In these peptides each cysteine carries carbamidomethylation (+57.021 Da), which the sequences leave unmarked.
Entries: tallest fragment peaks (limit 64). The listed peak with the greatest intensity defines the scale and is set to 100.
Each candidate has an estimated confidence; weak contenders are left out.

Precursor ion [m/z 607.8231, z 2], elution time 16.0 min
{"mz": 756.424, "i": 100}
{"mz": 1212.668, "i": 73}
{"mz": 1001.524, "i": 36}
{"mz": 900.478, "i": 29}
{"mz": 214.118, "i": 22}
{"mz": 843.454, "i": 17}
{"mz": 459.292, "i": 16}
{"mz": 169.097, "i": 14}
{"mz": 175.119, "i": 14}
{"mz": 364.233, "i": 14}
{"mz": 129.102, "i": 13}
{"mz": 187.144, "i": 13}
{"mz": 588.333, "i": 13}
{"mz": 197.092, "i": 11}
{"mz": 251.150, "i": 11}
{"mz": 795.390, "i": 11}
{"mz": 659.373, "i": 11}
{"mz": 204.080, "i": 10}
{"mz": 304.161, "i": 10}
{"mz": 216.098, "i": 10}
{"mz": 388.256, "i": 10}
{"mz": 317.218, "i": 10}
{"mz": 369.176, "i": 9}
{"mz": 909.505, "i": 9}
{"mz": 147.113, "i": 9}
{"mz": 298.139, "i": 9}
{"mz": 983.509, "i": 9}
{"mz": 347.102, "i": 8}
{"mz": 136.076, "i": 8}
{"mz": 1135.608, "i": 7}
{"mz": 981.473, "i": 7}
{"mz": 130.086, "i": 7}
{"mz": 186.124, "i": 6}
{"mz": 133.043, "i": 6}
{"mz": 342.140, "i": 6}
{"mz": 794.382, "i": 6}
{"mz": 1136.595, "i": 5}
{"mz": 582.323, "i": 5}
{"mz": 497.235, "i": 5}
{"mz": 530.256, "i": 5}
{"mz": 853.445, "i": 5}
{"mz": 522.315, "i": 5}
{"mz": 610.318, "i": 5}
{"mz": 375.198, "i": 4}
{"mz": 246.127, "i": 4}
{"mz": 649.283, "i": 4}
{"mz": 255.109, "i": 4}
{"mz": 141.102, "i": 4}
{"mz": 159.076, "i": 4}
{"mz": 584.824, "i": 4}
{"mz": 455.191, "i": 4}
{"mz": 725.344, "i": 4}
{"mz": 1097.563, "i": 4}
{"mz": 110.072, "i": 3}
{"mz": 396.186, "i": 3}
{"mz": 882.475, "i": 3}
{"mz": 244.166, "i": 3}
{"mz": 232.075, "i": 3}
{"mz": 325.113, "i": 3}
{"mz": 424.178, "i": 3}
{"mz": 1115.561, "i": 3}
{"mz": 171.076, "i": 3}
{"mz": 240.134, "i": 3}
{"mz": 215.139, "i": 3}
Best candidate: VNTGSPAEAAGLK [99%]
Modified residues: none
Calculated monoisotopic mass: 1213.6303 Da
Mass error: +1.1 ppm
Share of listed intensity explained: 56%
Backbone bonds with an ion: 11 of 12
Taxon: Apis mellifera
Assignments: 756.42 y8, 1001.52 y11, 900.48 y10, 214.12 b2, 843.45 y9, 459.29 y5, 169.10 int PA, 129.10 y1-H2O, 588.33 y6, 197.09 b2-NH3, 659.37 y7, 216.10 int NT, 388.26 y4, 317.22 y3, 369.18 int PAEA, 147.11 y1, 298.14 b3-NH3, 983.51 y11-H2O, 130.09 y1-NH3, 186.12 a2, 497.24 int PAEAAG, 141.10 int PA-CO, 159.08 int TG, 1097.56 y12-H2O, 882.48 y10-H2O, 1115.56 y12

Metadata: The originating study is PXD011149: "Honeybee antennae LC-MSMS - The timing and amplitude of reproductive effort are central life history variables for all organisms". The sample analysed here came from Apis mellifera. Nurse bee antennae homogenized in liquid nitrogen, urea/thiourea/CHAPS lysis, trypsin digestion, high pH reversed-phase fractionation into 7 fractions; nano-LC-MS/MS on Q Exactive HF with EASY-nLC 1200; label-free quantification in PEAKS. The protein sample was treated with trypsin for digestion.